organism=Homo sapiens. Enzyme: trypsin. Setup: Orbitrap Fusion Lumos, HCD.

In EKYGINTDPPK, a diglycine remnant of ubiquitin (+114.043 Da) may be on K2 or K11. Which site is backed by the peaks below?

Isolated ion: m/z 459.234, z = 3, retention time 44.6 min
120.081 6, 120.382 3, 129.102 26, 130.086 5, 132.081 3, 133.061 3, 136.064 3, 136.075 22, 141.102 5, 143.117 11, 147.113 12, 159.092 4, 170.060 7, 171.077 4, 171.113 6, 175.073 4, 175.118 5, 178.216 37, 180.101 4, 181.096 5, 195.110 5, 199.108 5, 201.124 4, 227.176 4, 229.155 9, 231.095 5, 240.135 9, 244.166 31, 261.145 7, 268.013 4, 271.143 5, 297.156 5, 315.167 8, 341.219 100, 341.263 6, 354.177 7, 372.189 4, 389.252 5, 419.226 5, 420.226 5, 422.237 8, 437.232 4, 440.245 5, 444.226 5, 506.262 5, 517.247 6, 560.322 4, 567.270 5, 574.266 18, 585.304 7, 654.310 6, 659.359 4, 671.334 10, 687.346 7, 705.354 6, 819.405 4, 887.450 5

The modification resides on K2; written in full, EK(gg)YGINTDPPK. The ions y1 at 147.113, y2 at 244.166 and y3 at 341.219 fit K2 and not K11.

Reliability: 0.99
Identified fragments:
y1: 147.113
y2: 244.166
y3: 341.219
y3(2+): 171.113
y6: 671.334
b2: 372.189
b5: 705.354
b6: 819.405
y1-18: 129.102
y1-17: 130.086
y6-17: 654.310
b2-18: 354.177
b4-18: 574.266
b5-18: 687.346
immonium Y: 136.075